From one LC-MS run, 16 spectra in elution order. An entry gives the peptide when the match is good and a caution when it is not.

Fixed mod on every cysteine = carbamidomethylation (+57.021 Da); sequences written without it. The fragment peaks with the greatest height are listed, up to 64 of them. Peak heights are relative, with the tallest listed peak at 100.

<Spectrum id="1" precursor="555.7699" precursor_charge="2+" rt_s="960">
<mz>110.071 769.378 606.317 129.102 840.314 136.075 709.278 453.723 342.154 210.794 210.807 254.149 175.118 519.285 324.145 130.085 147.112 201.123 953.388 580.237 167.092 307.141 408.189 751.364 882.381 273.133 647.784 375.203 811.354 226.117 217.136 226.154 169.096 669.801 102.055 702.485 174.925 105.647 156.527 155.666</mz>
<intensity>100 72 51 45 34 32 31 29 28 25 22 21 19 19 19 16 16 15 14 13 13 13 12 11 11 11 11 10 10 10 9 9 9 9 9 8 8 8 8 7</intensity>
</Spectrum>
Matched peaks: nothing assigned
Peptide call: unassigned

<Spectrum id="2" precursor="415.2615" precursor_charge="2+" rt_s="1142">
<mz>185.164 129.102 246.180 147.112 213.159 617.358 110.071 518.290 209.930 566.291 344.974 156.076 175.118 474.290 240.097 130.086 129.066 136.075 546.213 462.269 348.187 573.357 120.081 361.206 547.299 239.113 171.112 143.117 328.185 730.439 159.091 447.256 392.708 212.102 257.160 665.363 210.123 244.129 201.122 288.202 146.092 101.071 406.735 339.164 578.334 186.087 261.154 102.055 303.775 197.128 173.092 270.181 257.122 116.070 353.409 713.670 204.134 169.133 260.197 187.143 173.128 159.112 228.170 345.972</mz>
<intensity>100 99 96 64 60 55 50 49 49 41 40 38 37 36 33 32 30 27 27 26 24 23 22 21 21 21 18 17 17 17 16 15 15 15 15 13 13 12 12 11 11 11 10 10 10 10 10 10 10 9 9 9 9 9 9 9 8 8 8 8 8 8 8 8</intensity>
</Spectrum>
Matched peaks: {"129.102": "y1-H2O", "130.086": "y1-NH3", "147.112": "y1", "185.164": "a2", "213.159": "b2", "244.129": "y2-NH3", "261.154": "y2", "270.181": "int VAV", "348.187": "y3", "447.256": "y4", "518.290": "y5", "617.358": "y6", "730.439": "y7"}
Peptide call: VLVAVSNK
Assignment confidence: 99%
Other candidates: none
Calculated monoisotopic mass: 828.5069 Da
Backbone bonds with an ion: 7 of 7

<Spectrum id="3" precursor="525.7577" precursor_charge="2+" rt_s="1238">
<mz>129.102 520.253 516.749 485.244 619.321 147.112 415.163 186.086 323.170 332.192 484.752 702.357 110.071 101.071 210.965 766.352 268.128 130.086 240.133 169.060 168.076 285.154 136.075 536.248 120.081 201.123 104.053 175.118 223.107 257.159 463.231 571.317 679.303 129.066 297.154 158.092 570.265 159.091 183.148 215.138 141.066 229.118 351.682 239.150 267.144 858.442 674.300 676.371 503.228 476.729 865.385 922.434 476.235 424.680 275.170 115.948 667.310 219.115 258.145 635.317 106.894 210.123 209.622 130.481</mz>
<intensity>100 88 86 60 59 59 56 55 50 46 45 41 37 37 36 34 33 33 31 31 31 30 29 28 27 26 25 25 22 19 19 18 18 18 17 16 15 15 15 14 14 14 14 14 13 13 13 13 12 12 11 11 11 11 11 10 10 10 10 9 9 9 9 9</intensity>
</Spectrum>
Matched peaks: nothing assigned
Peptide call: unknown

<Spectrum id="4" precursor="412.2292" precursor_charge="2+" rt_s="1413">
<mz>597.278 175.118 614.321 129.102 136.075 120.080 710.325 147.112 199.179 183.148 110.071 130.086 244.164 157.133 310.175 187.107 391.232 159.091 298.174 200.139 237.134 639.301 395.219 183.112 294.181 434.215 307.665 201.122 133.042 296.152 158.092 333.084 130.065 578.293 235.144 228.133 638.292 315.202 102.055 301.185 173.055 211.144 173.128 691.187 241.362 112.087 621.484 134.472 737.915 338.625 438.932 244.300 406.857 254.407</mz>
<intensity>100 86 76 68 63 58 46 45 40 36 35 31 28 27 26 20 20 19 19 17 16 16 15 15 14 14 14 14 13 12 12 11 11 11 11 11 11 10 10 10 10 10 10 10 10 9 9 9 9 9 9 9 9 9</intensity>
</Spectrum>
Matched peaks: nothing assigned
Peptide call: unknown

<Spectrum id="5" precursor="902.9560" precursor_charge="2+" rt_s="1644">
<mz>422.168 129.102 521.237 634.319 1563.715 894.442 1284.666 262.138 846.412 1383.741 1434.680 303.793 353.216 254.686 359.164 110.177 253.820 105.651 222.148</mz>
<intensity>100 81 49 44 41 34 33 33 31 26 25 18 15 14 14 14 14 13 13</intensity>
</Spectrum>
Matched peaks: {"129.102": "y1-H2O", "262.138": "y2", "422.168": "y3", "521.237": "y4", "634.319": "y5", "894.442": "precursor-NH3++", "1284.666": "b12", "1383.741": "b13"}
Peptide call: QASNM(ox)IRSAPVLVCDK
Assignment confidence: 90%
Other candidates: none
Calculated monoisotopic mass: 1803.8971 Da
Backbone bonds with an ion: 4 of 15

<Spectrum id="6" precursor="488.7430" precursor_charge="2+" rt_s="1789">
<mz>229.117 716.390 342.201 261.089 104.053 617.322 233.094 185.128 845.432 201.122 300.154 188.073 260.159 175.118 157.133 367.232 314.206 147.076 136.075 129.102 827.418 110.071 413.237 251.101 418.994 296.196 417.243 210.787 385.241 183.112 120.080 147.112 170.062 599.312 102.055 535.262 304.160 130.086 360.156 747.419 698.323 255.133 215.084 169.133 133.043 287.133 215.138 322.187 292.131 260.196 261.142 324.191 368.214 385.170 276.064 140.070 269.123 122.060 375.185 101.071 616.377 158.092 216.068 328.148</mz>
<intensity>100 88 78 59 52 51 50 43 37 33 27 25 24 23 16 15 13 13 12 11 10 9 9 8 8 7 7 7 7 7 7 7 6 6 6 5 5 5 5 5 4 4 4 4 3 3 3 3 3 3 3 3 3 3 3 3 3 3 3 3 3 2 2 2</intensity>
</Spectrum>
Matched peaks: {"102.055": "immonium E", "104.053": "immonium M", "157.133": "int AL-CO", "158.092": "y1-NH3", "175.118": "y1", "185.128": "int AL", "201.122": "int EV-CO", "229.117": "int EV", "233.094": "a2", "261.089": "b2", "287.133": "y2-NH3", "300.154": "int VEA", "304.160": "y2", "360.156": "b3", "413.237": "int VEAL", "417.243": "y3", "599.312": "y5-H2O", "617.322": "y5", "716.390": "y6", "827.418": "y7-H2O", "845.432": "y7"}
Peptide call: MEVEALER
Assignment confidence: 90%
Other candidates: none
Calculated monoisotopic mass: 975.4695 Da
Backbone bonds with an ion: 6 of 7

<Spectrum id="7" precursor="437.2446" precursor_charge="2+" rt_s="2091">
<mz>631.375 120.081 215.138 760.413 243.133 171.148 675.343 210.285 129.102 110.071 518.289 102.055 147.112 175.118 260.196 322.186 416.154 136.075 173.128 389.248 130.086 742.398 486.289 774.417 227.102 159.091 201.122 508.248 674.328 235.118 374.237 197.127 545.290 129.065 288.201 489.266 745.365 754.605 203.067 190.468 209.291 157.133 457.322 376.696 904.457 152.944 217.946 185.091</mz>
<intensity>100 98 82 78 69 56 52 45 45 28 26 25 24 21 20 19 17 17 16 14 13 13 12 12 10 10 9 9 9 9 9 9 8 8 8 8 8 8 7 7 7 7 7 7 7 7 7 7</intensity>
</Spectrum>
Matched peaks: nothing assigned
Peptide call: unidentified

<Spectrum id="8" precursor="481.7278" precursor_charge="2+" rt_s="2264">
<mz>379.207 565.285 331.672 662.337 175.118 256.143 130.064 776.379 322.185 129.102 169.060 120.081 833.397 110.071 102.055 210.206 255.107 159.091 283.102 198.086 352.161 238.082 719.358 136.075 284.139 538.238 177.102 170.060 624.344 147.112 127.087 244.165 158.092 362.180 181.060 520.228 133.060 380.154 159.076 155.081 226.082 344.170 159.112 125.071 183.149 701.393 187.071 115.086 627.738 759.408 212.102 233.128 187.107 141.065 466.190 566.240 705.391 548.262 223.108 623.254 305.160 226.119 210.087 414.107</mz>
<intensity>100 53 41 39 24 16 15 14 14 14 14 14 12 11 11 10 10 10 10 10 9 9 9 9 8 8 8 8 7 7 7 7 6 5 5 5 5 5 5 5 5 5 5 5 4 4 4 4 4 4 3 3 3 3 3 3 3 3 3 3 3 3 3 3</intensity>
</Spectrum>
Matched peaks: nothing assigned
Peptide call: no reliable match

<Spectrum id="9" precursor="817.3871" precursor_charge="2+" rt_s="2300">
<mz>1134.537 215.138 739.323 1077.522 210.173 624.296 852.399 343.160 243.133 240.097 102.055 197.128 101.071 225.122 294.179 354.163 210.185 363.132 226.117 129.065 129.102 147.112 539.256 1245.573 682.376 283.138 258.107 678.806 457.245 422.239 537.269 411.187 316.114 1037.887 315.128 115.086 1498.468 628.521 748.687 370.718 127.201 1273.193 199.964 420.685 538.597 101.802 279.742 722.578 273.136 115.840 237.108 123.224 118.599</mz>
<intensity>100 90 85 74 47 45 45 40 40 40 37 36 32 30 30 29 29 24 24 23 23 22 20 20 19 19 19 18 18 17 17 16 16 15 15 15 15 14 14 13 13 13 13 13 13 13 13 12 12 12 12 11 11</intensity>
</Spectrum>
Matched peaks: nothing assigned
Peptide call: none found

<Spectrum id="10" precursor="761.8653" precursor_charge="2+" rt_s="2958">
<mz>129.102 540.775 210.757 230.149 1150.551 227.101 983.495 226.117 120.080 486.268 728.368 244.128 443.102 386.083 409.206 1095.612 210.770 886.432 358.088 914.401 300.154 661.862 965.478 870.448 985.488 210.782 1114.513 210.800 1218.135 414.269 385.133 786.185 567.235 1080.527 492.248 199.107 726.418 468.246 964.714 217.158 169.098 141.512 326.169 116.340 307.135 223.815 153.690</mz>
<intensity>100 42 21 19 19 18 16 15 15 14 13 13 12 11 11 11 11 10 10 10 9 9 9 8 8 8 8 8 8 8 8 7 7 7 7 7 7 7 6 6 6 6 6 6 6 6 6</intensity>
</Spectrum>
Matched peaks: {"120.080": "immonium F", "129.102": "y1-H2O", "409.206": "y3", "985.488": "b10", "1114.513": "b11"}
Peptide call: KIPGDTCVGGEDFK
Assignment confidence: 35%
Other candidates: something else (prob. 65%)

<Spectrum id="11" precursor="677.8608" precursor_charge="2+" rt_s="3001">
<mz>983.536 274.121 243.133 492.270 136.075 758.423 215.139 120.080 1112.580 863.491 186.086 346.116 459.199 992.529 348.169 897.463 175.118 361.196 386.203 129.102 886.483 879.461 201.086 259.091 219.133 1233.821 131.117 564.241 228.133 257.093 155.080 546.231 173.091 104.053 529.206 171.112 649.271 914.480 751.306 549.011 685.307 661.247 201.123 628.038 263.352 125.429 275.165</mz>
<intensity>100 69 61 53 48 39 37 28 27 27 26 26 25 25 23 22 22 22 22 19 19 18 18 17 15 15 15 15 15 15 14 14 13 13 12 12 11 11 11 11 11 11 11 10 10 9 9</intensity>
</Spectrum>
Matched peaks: {"175.118": "y1", "215.139": "a2", "243.133": "b2", "361.196": "y2", "492.270": "y8++", "758.423": "y6", "886.483": "y7", "983.536": "y8", "1112.580": "y9"}
Peptide call: IEEPQGNLLWR
Assignment confidence: 95%
Other candidates: none
Calculated monoisotopic mass: 1353.7041 Da
Backbone bonds with an ion: 6 of 10

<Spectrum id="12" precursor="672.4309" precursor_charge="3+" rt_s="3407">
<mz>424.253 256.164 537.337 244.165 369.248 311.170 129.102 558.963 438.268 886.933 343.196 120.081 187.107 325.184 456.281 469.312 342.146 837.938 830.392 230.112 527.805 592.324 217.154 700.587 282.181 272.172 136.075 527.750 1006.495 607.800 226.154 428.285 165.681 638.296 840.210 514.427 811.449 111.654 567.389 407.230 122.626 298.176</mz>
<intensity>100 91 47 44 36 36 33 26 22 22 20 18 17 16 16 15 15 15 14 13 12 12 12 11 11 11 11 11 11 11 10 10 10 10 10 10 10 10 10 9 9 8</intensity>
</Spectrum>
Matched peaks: nothing assigned
Peptide call: unidentified

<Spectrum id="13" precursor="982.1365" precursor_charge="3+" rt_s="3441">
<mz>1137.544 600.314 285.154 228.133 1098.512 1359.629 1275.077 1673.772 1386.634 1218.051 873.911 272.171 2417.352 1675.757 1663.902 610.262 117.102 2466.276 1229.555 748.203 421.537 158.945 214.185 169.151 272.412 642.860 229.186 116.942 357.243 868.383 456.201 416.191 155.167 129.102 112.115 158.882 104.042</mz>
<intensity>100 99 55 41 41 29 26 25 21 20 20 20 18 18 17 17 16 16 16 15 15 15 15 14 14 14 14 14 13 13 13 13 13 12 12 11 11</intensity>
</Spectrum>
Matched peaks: nothing assigned
Peptide call: none found

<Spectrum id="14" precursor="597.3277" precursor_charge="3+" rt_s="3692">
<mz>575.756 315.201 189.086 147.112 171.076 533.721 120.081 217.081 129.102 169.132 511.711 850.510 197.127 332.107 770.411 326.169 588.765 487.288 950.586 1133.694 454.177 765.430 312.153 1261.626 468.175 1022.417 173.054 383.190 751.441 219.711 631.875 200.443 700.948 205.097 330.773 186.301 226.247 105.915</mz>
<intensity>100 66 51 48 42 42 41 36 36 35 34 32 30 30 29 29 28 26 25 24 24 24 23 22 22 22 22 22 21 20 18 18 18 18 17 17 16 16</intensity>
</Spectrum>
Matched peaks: {"129.102": "y1-H2O", "147.112": "y1", "189.086": "a2", "217.081": "b2", "312.153": "int DPV", "315.201": "y3", "326.169": "int PVE", "332.107": "b3", "631.875": "y12++", "751.441": "y7", "850.510": "y8", "1133.694": "y11"}
Peptide call: TDDPVEALVVSHVIPAK
Assignment confidence: 99%
Other candidates: none
Calculated monoisotopic mass: 1788.9622 Da
Backbone bonds with an ion: 8 of 16

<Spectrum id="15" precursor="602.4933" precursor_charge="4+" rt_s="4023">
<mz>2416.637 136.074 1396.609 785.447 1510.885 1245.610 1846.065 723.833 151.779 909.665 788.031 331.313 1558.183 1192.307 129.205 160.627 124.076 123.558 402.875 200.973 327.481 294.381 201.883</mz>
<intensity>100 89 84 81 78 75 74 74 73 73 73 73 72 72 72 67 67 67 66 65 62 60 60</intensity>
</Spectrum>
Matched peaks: nothing assigned
Peptide call: unknown

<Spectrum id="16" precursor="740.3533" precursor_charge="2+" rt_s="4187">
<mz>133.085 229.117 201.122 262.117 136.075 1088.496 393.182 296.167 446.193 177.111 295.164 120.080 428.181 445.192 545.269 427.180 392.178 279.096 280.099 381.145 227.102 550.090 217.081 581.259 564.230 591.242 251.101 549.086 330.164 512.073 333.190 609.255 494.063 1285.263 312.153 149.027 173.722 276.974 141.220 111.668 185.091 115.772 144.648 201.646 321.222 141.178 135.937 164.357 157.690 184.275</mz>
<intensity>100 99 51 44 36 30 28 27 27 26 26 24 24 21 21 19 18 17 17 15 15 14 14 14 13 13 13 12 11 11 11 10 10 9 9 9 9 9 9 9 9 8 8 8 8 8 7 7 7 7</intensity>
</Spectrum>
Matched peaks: nothing assigned
Peptide call: no confident match

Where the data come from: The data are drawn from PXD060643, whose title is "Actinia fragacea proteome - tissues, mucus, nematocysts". organism=Actinia fragacea. Conditions of this sample: extract: SDT buffer protein extract, trypsin digest. The peptides result from digestion with trypsin. Instrument used: Q Exactive HF.